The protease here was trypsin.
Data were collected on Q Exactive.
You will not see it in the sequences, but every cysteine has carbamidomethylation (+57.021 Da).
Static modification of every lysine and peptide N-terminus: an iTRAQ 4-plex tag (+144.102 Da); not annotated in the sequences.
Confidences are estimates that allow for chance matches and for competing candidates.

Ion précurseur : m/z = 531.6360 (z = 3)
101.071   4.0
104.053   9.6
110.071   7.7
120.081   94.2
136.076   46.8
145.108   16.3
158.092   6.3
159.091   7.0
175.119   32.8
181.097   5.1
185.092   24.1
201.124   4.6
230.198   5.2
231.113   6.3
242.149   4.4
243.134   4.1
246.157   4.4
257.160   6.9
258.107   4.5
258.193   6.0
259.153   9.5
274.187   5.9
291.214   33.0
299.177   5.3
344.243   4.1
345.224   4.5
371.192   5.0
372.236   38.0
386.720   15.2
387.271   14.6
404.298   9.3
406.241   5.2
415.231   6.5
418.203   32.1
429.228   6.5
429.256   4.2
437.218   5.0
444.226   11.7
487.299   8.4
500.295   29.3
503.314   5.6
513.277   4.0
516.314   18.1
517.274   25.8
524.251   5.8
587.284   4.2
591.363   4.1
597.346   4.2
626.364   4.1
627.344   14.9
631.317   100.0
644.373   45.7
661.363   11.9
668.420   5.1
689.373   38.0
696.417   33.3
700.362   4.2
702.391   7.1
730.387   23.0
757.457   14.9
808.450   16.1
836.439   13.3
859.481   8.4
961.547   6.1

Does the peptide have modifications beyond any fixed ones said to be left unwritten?
None.

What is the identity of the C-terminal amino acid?
The residue is arginine (R).

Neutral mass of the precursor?
Neutral mass = 3 × (m/z − 1.00728) = 1591.886 Da.

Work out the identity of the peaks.
175.119 (y1), 274.187 (y2), 387.271 (y3), 516.314 (y4), 644.373 (y5), 757.457 (y6), 961.547 (y8), 259.153 (b1), 372.236 (b2), 689.373 (b5), 836.439 (b6), 158.092 (y1-NH3), 257.160 (y2-NH3), 626.364 (y5-H2O), 627.344 (y5-NH3), 344.243 (a2), 808.450 (a6), 242.149 (int. IQ), 243.134 (int. EL), 258.107 (int. QE), 371.192 (int. IQE), 101.071 (immonium Q), 120.081 (immonium F), 136.076 (immonium Y), 145.108 (whole tag)

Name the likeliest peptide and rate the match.
NLPYGFIQELVR (99%)

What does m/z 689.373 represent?
m/z 689.373 is labelled b5, which refers to the first 5 residues (NLPYG), charge 1+.